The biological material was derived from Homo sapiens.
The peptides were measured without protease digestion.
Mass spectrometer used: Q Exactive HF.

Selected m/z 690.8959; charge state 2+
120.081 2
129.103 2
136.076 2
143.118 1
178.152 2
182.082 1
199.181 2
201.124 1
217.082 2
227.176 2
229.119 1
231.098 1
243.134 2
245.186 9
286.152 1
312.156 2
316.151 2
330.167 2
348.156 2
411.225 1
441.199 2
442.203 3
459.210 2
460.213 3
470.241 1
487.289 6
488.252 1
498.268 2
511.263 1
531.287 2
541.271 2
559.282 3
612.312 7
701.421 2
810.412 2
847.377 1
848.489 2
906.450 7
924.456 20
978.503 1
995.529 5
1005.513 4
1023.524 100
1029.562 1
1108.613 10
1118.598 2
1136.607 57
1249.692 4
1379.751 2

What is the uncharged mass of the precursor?
Taking the proton mass 1.00728 off the m/z and then multiplying by 2 gives 1379.777 Da.

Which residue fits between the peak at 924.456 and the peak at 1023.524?
A residue mass of 99.068, that of valine (V), matches the observed gap of 99.068.

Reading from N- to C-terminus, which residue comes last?
Leucine or isoleucine, written L/I.

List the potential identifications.
REPQTPTNVIIL [high]

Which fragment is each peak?
y2 (245.186) | b2 (286.152) | b4 (511.263) | b5 (612.312) | b7 (810.412) | b8 (924.456) | b9 (1023.524) | b10 (1136.607) | b11 (1249.692) | y2-H2O (227.176) | b8-H2O (906.450) | b9-H2O (1005.513) | b10-H2O (1118.598) | a9 (995.529) | a10 (1108.613)

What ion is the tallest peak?
You are looking at b9 at m/z 1023.524, which corresponds to the first 9 residues (REPQTPTNV), charge 1+.